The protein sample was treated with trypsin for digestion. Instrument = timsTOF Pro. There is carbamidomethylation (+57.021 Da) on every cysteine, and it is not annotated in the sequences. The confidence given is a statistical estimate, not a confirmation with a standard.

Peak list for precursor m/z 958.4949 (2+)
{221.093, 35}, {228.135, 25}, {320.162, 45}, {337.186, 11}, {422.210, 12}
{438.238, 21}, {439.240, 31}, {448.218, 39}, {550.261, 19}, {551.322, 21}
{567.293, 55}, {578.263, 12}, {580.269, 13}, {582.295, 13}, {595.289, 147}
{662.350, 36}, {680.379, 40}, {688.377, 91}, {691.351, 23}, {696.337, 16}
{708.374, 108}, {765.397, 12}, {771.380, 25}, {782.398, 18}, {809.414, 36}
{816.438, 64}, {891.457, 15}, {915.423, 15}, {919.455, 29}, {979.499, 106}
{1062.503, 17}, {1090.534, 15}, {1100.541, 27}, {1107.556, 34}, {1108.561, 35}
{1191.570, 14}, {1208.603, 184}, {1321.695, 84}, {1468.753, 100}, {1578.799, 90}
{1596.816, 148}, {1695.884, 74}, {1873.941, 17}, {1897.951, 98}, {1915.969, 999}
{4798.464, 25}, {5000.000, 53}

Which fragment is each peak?
b2: 221.093
int(VQ): 228.135
b3: 320.162
y4: 438.238
b4: 448.218
y5: 551.322
a5: 567.293
b5-NH3: 578.263
b5: 595.289
a6: 680.379
y6: 688.377
b6-NH3: 691.351
b6: 708.374
b7: 809.414
y7: 816.438
b8-H2O: 919.455
y8: 979.499
y9-NH3: 1090.534
b9: 1100.541
y9: 1107.556
y9 13C: 1108.561
y10-NH3: 1191.570
y10: 1208.603
y11: 1321.695
y12: 1468.753
y13-H2O: 1578.799
y13: 1596.816
y14: 1695.884
prec: 1915.969

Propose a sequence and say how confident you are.
GYVQFITQYQHLSGFK (very strong)

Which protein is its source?
Protein transport protein SEC23 (EDS130_LOCUS9115, A0A813YPM8, Adineta ricciae), residues 485 to 500 (not unique: other genes encoding it, 3).